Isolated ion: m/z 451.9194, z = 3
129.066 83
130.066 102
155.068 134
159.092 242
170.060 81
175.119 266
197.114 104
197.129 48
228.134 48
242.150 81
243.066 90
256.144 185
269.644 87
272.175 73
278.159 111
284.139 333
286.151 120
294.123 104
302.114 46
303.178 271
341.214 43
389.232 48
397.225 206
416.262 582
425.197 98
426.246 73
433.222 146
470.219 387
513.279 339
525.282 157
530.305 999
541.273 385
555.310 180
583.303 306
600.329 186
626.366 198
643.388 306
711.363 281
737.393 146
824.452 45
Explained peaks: 175.12 = y1, 303.18 = y2, 416.26 = y3, 530.31 = y4, 643.39 = y5, 284.14 = b2, 470.22 = b3, 583.30 = b4, 711.36 = b5, 824.45 = b6, 286.15 = y2-NH3, 513.28 = y4-NH3, 626.37 = y5-NH3, 256.14 = a2, 555.31 = a4, 228.13 = int IN, 242.15 = int IQ, 397.23 = int PWI, 525.28 = int PWIQ, 159.09 = imm W
Possible peptides:
1. WPWIQINLQR (prob. 98%)
Formula: C65H96N18O14 | Calculated monoisotopic mass: 1352.7353 Da | Precursor error: +0.8 ppm | Backbone bonds with an ion: 8 of 9 | Protein match: EGF-like repeat and discoidin I-like domain-containing protein 3 (EDIL3, O43854) | Location: 213-222 | Measured neutral mass: 1352.736 Da | Order not fixed by the main ion series: W1-P2

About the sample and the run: Derived from Homo sapiens. The digestion used trypsin. Fragmentation mode: HCD.